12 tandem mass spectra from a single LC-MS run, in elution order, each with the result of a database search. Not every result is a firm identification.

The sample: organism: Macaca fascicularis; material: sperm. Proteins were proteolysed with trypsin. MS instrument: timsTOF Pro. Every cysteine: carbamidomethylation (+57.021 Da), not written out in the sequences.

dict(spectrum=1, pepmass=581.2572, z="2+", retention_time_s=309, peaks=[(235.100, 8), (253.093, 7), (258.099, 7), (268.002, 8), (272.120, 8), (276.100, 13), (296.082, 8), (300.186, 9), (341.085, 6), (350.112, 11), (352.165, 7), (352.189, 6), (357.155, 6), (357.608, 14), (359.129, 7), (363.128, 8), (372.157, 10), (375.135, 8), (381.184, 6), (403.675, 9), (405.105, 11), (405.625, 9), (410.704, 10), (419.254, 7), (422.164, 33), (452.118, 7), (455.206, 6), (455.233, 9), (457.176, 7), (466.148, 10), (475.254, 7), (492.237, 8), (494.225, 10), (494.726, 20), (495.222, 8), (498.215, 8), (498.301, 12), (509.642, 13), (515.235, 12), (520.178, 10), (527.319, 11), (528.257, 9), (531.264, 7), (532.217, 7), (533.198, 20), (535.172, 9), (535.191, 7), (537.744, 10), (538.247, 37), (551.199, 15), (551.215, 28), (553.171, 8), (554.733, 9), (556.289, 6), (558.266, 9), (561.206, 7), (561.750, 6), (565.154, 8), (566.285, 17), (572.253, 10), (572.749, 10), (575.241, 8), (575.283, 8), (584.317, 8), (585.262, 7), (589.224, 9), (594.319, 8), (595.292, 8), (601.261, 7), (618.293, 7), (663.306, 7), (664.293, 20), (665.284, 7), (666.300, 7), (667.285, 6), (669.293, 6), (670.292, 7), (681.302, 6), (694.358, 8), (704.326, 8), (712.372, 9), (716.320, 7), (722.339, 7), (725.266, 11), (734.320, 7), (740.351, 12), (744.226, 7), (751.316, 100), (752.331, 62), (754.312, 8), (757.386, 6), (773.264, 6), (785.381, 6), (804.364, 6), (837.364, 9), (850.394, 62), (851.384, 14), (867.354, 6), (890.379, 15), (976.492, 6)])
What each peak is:
ion	m/z
y3 +CDK	422.164
y4 +E	551.215
y5 +L	664.293
y6 +S	751.316
y7 +V	850.394
y8(2+) +H	494.225
y9(2+) +S	537.744
b7	740.351
y4-18	533.198
b7-18	722.339
precursor-18(2+)	572.253
precursor-17(2+)	572.749
int. ECD	405.105
Best candidate: SSHVSLECDK (98%)
Modified residues: only the fixed ones
Chemical formula: C46H76N14O19S
Mass error: -11.5 ppm
Intensity explained: 29%
Residues whose order the peaks leave open: C8-K10

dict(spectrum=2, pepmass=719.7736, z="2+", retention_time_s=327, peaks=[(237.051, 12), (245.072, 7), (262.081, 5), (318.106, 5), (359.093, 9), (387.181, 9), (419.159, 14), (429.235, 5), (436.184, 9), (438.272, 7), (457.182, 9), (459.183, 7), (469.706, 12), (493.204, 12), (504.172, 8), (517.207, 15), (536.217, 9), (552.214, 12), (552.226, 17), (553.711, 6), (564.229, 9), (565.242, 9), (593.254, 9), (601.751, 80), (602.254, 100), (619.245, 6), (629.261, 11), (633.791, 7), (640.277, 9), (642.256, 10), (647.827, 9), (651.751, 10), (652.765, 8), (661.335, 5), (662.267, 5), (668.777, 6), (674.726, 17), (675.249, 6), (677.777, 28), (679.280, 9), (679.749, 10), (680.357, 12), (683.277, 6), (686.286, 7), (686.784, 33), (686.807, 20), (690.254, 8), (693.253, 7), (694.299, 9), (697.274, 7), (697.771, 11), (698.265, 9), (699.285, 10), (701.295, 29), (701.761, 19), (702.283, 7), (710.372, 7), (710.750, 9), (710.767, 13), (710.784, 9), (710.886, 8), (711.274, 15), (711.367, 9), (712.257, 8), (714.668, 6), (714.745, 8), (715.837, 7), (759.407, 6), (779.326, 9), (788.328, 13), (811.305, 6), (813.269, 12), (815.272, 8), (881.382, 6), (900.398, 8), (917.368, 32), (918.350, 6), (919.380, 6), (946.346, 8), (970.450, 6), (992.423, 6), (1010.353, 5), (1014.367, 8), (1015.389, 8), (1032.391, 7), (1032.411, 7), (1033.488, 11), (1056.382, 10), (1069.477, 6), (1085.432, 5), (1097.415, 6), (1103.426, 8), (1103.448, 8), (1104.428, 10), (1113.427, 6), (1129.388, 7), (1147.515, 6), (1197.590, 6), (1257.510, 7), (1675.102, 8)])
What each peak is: -
Best candidate: no confident match

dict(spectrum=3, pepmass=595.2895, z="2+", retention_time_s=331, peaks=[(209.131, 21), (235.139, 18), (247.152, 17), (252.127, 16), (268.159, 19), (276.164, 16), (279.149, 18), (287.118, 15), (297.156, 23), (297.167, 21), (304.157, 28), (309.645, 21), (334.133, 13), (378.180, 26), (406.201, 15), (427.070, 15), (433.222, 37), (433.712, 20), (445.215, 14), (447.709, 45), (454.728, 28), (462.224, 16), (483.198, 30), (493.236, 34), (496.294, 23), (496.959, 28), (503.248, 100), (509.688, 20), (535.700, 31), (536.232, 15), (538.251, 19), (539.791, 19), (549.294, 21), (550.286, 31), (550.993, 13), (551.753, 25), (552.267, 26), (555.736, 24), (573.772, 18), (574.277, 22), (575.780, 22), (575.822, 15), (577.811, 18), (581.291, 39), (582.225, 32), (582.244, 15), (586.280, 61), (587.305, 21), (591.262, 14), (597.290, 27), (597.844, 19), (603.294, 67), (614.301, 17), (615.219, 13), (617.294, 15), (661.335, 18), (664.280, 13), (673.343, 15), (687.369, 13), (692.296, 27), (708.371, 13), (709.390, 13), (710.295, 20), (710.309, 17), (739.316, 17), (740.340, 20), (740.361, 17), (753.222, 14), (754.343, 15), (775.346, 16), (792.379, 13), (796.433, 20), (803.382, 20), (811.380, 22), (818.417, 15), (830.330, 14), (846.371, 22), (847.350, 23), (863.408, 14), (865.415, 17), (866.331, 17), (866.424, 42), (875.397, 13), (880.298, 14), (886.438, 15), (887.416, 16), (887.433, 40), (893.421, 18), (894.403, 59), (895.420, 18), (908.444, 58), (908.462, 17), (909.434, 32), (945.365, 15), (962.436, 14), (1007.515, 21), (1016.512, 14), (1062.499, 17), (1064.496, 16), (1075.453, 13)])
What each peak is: -
Best candidate: unidentified

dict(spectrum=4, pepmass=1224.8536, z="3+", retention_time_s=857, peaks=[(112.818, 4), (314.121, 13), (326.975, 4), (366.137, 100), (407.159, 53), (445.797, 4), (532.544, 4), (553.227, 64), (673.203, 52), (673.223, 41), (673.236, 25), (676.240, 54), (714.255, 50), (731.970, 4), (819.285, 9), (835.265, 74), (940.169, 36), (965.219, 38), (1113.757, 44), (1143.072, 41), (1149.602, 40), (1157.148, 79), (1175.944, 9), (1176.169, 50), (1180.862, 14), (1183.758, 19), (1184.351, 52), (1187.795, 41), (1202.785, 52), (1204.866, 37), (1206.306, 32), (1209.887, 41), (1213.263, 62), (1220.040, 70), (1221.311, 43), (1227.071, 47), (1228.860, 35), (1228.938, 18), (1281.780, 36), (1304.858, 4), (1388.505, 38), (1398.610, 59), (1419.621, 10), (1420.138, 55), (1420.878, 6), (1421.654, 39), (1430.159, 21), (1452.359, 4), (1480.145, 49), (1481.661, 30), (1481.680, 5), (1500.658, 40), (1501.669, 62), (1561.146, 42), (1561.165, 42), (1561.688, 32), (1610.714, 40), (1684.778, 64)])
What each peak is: -
Best candidate: not identified

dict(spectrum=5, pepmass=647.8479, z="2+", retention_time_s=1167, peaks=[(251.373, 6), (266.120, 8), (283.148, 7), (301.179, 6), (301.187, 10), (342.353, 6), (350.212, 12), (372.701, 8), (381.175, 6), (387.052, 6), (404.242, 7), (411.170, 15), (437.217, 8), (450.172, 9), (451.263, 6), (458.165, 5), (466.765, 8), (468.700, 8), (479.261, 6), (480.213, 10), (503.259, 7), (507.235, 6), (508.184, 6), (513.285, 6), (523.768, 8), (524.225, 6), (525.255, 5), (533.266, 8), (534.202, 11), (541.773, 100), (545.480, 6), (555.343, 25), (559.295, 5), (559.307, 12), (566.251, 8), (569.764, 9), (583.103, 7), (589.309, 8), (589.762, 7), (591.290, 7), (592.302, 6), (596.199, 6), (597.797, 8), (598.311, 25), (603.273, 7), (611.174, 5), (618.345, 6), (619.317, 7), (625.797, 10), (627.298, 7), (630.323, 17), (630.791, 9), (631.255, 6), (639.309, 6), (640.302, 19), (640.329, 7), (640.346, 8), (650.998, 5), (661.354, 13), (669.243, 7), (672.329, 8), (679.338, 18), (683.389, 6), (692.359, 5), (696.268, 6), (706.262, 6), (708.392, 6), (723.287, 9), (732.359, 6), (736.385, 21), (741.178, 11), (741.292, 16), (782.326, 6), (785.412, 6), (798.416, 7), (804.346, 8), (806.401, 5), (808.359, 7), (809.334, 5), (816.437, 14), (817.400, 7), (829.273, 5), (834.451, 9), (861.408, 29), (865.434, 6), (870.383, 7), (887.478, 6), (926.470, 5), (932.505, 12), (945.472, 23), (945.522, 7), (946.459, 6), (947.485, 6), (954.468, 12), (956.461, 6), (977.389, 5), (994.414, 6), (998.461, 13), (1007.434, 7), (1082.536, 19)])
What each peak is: -
Best candidate: unidentified

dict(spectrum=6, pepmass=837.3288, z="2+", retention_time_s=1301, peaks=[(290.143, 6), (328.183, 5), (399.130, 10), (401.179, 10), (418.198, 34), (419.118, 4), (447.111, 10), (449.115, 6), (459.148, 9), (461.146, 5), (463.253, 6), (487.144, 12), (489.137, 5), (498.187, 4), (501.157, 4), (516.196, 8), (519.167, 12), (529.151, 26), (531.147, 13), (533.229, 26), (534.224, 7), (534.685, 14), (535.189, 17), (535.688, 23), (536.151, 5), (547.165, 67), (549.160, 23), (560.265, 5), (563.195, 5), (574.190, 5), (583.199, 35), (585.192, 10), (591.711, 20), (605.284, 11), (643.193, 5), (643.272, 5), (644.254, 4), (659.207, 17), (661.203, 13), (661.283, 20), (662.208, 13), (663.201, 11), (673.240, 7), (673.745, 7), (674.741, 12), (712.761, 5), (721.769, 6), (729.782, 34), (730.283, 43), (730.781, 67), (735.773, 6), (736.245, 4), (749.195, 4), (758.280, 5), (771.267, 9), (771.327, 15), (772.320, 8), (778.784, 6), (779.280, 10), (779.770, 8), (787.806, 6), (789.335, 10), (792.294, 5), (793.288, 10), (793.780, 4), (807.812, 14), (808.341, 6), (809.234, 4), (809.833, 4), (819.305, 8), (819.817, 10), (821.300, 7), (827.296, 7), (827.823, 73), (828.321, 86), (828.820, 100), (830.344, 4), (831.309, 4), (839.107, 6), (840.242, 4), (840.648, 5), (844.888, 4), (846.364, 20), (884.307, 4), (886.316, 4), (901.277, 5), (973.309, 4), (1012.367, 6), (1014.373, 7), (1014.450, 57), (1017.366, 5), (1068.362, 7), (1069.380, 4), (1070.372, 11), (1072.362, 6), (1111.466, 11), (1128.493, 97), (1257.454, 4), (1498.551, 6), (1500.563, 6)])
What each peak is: -
Best candidate: not identified

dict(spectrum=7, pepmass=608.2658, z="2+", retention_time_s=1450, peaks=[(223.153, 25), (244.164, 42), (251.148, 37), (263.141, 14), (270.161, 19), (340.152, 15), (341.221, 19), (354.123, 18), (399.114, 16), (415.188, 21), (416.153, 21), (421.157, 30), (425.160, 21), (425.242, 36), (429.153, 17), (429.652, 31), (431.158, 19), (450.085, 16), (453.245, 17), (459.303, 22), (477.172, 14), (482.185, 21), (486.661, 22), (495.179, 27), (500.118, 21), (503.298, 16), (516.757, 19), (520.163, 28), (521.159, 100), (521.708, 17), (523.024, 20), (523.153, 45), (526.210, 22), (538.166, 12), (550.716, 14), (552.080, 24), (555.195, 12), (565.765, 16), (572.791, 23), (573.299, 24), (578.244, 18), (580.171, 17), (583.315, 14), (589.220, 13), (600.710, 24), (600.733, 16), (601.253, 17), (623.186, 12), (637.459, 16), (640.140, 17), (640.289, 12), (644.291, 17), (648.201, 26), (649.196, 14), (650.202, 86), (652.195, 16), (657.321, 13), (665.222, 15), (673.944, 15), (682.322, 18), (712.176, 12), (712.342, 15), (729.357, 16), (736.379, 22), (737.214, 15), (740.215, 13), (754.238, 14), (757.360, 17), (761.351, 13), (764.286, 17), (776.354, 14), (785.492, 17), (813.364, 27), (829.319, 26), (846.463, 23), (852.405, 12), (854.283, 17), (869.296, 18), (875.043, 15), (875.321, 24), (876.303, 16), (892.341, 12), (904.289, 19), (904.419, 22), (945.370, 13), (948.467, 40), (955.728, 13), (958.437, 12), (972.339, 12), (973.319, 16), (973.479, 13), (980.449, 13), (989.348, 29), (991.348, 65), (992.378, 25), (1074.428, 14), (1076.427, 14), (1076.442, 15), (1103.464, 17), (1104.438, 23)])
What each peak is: -
Best candidate: none found

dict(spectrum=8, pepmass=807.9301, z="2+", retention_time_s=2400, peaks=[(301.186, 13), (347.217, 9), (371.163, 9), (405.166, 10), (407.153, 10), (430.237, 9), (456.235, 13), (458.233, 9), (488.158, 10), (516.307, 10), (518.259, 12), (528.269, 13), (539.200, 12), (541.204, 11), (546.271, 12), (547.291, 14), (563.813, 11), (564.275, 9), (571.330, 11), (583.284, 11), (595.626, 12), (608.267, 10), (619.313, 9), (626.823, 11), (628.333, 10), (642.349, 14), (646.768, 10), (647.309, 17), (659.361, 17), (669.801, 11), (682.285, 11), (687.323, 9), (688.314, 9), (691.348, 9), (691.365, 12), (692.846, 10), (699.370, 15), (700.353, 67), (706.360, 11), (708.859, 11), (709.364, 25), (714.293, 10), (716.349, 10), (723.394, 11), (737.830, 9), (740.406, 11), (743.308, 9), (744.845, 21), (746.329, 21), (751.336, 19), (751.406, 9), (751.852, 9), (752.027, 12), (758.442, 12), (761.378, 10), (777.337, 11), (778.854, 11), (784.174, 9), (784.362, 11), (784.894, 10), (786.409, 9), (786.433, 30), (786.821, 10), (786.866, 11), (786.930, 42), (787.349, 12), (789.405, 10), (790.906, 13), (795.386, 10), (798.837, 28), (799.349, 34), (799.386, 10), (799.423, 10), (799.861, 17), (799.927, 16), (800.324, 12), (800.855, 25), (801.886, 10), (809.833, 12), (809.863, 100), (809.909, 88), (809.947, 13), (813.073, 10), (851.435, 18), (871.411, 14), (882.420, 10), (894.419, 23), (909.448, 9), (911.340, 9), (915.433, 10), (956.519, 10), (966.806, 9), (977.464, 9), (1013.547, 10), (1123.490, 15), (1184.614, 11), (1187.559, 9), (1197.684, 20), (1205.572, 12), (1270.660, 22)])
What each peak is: -
Best candidate: unassigned

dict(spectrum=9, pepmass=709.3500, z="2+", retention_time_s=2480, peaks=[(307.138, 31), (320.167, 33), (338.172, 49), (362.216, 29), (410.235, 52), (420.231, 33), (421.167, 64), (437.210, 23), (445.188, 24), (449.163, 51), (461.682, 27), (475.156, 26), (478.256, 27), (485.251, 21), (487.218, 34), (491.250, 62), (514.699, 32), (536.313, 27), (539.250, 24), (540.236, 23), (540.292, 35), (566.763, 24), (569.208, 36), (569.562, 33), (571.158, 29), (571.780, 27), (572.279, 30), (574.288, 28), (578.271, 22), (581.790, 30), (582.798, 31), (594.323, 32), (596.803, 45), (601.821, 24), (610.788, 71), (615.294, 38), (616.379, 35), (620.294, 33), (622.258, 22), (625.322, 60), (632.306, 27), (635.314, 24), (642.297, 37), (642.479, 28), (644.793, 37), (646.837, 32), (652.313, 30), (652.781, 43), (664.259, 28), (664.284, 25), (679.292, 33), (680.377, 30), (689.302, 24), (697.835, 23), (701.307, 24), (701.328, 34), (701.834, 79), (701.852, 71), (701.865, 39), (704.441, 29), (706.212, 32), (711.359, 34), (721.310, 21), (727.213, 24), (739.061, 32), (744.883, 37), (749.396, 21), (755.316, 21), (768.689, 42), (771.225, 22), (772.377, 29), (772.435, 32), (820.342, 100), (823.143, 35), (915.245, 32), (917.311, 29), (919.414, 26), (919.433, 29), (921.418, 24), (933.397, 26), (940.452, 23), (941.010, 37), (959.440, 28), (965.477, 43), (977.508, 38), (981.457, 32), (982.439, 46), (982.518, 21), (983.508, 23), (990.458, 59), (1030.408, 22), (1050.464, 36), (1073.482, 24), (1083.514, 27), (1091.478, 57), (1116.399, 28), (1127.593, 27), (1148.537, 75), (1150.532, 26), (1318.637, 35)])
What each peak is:
ion	m/z
y3 +YFR	485.251
y7	919.433
y8 +A	990.458
y10 +GT	1148.537
y12 +AV	1318.637
y8-17(2+)	487.218
y11-18(2+)	615.294
b5-18	410.235
Best candidate: VAVGTAVDYGYFR (65%)

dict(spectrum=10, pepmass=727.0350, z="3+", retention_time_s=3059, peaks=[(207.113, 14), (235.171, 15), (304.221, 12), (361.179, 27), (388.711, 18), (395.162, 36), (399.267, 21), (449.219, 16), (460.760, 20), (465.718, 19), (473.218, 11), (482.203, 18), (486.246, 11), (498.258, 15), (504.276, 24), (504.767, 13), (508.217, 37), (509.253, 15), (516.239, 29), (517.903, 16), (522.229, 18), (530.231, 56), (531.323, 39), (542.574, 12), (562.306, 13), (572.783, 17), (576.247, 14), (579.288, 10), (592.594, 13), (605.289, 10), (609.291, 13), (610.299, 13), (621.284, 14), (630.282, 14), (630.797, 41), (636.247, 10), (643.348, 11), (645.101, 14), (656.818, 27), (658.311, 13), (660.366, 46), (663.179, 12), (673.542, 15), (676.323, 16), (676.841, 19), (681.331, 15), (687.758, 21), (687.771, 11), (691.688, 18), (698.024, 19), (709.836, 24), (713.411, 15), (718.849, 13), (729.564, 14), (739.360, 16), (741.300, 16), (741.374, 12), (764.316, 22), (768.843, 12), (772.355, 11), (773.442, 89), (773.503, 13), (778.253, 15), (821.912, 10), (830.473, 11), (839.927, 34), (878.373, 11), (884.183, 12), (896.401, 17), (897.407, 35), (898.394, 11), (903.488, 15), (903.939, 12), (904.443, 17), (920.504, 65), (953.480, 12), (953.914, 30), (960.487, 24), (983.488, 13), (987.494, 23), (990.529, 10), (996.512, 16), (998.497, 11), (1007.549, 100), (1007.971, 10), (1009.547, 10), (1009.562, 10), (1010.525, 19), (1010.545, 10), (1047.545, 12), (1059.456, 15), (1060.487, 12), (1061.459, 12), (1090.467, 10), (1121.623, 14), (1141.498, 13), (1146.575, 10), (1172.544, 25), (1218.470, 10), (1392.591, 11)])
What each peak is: -
Best candidate: none found

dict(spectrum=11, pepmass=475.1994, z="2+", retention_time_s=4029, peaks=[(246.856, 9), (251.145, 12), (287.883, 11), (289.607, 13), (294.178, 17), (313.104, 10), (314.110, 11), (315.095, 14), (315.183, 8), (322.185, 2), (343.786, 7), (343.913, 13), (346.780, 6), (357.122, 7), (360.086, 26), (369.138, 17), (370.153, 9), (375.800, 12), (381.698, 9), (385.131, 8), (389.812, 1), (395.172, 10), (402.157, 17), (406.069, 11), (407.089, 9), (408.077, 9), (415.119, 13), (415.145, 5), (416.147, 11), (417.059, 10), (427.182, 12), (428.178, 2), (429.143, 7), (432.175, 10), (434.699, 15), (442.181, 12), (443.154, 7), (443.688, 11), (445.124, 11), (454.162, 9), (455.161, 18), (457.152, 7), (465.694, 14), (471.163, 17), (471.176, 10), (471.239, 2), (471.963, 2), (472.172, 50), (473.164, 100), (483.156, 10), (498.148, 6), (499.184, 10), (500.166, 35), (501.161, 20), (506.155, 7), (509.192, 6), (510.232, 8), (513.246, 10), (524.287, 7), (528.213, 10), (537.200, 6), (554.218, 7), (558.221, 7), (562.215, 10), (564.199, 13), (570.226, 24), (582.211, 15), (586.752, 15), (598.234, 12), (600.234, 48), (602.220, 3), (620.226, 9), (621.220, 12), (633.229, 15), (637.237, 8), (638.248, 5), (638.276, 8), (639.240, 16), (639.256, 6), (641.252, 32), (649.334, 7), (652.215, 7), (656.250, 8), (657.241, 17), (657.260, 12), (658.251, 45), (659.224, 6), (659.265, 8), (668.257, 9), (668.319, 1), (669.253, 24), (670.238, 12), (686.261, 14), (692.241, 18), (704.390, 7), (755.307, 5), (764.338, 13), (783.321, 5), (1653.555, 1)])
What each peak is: -
Best candidate: not identified

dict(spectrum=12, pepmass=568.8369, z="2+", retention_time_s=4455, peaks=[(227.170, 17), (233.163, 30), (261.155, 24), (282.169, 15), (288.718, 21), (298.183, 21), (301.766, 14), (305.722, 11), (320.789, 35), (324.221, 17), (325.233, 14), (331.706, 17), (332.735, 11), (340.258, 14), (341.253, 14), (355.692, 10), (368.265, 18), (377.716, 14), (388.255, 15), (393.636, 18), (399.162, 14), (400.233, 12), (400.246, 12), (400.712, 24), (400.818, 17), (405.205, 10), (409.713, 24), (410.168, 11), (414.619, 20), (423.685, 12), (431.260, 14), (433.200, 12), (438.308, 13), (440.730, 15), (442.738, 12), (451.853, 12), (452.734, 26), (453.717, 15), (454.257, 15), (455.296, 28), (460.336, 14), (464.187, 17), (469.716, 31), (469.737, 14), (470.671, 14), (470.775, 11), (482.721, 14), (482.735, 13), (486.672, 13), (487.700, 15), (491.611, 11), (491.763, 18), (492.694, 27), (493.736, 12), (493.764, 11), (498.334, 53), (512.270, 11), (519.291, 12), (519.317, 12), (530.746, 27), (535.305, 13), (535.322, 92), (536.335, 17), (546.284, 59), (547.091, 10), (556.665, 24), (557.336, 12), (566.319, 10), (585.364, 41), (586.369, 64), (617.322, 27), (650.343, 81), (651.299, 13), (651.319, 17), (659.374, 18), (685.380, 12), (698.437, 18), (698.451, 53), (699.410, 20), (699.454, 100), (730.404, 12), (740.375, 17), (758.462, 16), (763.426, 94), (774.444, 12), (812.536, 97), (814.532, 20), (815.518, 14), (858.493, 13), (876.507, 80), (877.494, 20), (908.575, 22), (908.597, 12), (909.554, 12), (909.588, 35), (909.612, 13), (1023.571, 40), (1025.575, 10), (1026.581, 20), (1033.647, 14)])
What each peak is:
ion	m/z
y4	388.255
y5 +F	535.322
y6 +D	650.343
y7 +I	763.426
y8 +L	876.507
y9 +F	1023.571
b2 +LF	261.155
y8-18	858.493
a2	233.163
int. IDFG	433.200
Best candidate: LFLIDFGLAK (90%)
Modified residues: none
Chemical formula: C57H89N11O13
Mass error: -4.3 ppm
Intensity explained: 21%
Residues whose order the peaks leave open: G7-K10